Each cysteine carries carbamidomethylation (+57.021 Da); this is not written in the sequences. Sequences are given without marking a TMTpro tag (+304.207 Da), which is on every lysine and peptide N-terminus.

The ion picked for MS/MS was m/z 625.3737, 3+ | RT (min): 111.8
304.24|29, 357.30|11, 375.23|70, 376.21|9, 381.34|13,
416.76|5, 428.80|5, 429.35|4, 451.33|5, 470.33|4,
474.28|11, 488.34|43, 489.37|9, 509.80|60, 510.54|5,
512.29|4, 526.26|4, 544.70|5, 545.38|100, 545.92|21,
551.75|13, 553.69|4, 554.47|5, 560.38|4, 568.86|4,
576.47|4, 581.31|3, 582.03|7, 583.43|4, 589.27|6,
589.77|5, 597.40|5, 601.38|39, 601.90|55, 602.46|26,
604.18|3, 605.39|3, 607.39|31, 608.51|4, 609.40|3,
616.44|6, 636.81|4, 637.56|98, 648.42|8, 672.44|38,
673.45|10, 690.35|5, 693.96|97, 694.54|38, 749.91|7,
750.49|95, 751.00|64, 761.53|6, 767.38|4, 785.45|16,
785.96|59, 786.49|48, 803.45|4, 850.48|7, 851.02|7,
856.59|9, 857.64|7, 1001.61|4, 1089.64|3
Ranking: {"TELIADAALALLAER": "90%"}
Modified residues: only the fixed ones
Chemical formula: C77[13C]7H145N19[15N]2O26
Precursor mass error: +7.9 ppm
Matched intensity: 70%
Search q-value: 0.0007
From protein: Transcriptional regulator, TetR family (KY5_1072, A0A291Q2V2)
Protein's organism: Streptomyces formicae
Order not shown by the fragments: T1-L3, A5-D6
Peak assignments:
304.24|29 <y2>, 357.30|11 <y3-H2O>, 375.23|70 <y3>, 376.21|9 <y3+i>, 381.34|13 <b4²⁺>,
416.76|5 <?>, 428.80|5 <y8²⁺>, 429.35|4 <?>, 451.33|5 <?>, 470.33|4 <y4-H2O>,
474.28|11 <b6²⁺>, 488.34|43 <y4>, 489.37|9 <y4+i>, 509.80|60 <b7²⁺>, 510.54|5 <?>,
512.29|4 <?>, 526.26|4 <?>, 544.70|5 <?>, 545.38|100 <b8²⁺>, 545.92|21 <?>,
551.75|13 <?>, 553.69|4 <?>, 554.47|5 <?>, 560.38|4 <?>, 568.86|4 <?>,
576.47|4 <?>, 581.31|3 <?>, 582.03|7 <?>, 583.43|4 <y5-H2O>, 589.27|6 <?>,
589.77|5 <?>, 597.40|5 <?>, 601.38|39 <y5>, 601.90|55 <b9²⁺>, 602.46|26 <?>,
604.18|3 <?>, 605.39|3 <?>, 607.39|31 <?>, 608.51|4 <?>, 609.40|3 <?>,
616.44|6 <?>, 636.81|4 <?>, 637.56|98 <b10²⁺>, 648.42|8 <b3>, 672.44|38 <y6>,
673.45|10 <y6+i>, 690.35|5 <?>, 693.96|97 <b11²⁺>, 694.54|38 <?>, 749.91|7 <?>,
750.49|95 <b12²⁺>, 751.00|64 <?>, 761.53|6 <b4>, 767.38|4 <?>, 785.45|16 <y7>,
785.96|59 <b13²⁺>, 786.49|48 <?>, 803.45|4 <?>, 850.48|7 <b14²⁺>, 851.02|7 <?>,
856.59|9 <y8>, 857.64|7 <?>, 1001.61|4 <?>, 1089.64|3 <b8>

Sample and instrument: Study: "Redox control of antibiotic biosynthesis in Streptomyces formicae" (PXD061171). Source organism: Streptomyces formicae. Recorded for this sample: material: whole-cell biomass; medium: SFM agar; time: 5 days growth. Digestion protease: trypsin. Fragmentation was carried out by CID, with Orbitrap Eclipse as the instrument. MS2 resolution: low (0.5 m/z tolerance).